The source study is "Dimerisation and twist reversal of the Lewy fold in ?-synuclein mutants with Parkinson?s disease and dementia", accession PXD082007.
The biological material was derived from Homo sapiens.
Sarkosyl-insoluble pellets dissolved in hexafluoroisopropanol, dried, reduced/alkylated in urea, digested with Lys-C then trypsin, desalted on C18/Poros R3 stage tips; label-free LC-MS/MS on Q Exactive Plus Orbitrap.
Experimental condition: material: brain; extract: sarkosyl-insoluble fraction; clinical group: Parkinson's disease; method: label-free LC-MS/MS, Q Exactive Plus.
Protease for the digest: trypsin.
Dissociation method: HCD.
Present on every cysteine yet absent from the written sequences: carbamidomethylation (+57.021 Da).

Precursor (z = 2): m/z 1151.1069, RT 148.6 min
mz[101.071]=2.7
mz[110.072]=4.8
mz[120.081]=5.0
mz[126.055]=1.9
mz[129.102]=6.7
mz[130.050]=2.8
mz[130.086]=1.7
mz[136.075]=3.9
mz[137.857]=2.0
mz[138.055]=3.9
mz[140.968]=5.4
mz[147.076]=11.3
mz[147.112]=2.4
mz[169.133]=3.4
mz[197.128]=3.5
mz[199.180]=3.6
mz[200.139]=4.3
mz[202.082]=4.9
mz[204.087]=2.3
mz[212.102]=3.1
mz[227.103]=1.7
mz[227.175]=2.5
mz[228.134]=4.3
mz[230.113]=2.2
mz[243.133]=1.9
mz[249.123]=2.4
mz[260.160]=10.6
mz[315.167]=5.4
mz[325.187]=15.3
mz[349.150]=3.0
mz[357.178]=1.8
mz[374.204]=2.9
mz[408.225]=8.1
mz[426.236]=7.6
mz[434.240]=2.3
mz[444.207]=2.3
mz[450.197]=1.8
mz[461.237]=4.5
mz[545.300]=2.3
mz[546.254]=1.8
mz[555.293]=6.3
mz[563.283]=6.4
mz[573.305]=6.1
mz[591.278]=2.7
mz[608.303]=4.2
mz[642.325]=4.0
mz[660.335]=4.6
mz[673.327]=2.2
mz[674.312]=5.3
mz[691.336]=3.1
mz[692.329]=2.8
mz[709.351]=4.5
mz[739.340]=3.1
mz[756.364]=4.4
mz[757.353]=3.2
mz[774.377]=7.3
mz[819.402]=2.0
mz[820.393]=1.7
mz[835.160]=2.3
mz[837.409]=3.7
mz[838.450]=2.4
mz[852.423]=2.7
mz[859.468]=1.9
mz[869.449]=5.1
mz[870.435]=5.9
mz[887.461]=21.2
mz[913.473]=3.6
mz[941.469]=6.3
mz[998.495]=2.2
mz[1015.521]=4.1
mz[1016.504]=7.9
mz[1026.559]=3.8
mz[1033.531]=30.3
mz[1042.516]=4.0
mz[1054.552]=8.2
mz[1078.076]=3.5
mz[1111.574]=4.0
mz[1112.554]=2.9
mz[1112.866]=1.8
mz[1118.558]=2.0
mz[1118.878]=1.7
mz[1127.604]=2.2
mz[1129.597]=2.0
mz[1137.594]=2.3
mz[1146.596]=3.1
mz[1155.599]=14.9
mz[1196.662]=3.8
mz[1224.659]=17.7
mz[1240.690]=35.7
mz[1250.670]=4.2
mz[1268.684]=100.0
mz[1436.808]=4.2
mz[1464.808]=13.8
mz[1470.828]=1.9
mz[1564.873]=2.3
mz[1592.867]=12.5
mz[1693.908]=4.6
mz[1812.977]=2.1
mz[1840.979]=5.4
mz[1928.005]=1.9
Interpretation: LLEGEENRITIPVQTFSNLQ
Probability correct: 0.99
Also possible: n/a
Calculated mass: 2300.2012 Da | Mass error: -0.9 ppm | Share of listed intensity explained: 70% | Backbone bonds with an ion: 12 of 19 | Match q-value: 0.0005 | Protein: Glial fibrillary acidic protein (GFAP, P14136) | Species: Homo sapiens | Observed mass: 2300.199 Da | Peptide ends: one end was not made by the enzyme
Ion assignments: 101.071 (imm(Q)) | 120.081 (imm(F)) | 130.050 (y1-NH3) | 147.076 (y1) | 169.133 (int(PV-CO)) | 197.128 (int(PV)) | 199.180 (a2) | 200.139 (int(VQ-CO)) | 202.082 (int(SN)) | 212.102 (int(QT-H2O)) | 227.175 (b2) | 228.134 (int(VQ)) | 230.113 (int(QT)) | 243.133 (y2-NH3) | 249.123 (int(TF)) | 260.160 (y2) | 315.167 (int(SNL)) | 325.187 (int(PVQ)) | 349.150 (int(FSN)) | 357.178 (y3-NH3) | 374.204 (y3) | 426.236 (int(PVQT)) | 444.207 (y4-NH3) | 450.197 (int(TFSN)) | 461.237 (y4) | 573.305 (int(PVQTF)) | 591.278 (y5-NH3) | 608.303 (y5) | 660.335 (int(PVQTFS)) | 691.336 (y6-H2O) | 692.329 (y6-NH3) | 709.351 (y6) | 819.402 (y7-H2O) | 837.409 (y7) | 838.450 (b15-H2O^2+) | 913.473 (a8) | 941.469 (b8) | 1015.521 (y9-H2O) | 1016.504 (y9-NH3) | 1026.559 (a9) | 1033.531 (y9) | 1054.552 (b9) | 1078.076 (b19^2+) | 1127.604 (a10) | 1129.597 (y10-NH3) | 1137.594 (b10-H2O) | 1155.599 (b10) | 1240.690 (a11) | 1250.670 (b11-H2O) | 1268.684 (b11) | 1436.808 (a13) | 1464.808 (b13) | 1564.873 (a14) | 1592.867 (b14) | 1693.908 (b15) | 1812.977 (a16) | 1840.979 (b16) | 1928.005 (b17)